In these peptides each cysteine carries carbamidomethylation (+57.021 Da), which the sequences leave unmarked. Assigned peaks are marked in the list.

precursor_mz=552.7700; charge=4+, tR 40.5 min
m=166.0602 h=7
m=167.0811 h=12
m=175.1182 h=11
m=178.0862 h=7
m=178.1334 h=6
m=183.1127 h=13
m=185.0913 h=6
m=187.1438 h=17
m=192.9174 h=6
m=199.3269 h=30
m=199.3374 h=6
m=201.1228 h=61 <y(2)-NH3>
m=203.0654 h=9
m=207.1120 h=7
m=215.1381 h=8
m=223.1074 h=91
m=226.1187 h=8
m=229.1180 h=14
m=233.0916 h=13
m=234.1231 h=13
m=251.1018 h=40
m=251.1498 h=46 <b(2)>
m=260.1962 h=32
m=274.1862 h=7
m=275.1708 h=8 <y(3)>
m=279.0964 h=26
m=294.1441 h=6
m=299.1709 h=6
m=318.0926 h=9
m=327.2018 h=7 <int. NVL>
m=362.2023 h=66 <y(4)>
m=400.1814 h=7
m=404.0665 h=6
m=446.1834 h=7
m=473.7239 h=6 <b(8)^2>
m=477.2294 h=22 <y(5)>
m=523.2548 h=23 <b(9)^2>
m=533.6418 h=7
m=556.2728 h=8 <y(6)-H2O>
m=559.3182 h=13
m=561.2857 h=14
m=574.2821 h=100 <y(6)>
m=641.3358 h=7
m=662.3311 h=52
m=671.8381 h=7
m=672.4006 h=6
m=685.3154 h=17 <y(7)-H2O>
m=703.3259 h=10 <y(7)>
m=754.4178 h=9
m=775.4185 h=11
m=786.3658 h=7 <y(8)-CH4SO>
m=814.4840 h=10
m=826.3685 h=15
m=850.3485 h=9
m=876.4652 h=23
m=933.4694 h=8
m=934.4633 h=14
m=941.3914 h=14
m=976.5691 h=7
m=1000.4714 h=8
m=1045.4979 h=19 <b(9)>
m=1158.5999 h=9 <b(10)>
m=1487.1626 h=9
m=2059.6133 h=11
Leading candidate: LHEDLSHNVLVTM(ox)EPDSGAK
Estimated probability: 0.99
Modified residues: oxidation on M13
Theoretical neutral mass: 2207.0528 Da
Error: -0.9 ppm
Share of listed intensity explained: 37%
From protein: Voltage-dependent anion-selective channel,putative (G4M1U8)
Position in protein: 88-107
Taxon: Schistosoma mansoni
Measured neutral mass: 2207.051 Da
Order not fixed by the main ion series: L1-H2, E3-N8, V11-M13, G18-K20
Looks chimeric with: EVTLTGDELK, 2+, precursor 552.79. Ions: b(2) = 229.12, y(2) = 260.20, y(5) = 561.29, y(6) = 662.33, y(7) = 775.42, y(8) = 876.47

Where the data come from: The sample was taken from Schistosoma mansoni. Sample conditions: material: esophageal fragment of adult worm; time: adult, 45 days after mouse infection. The proteins underwent trypsin digestion. For these measurements the instrument was Q Exactive HF.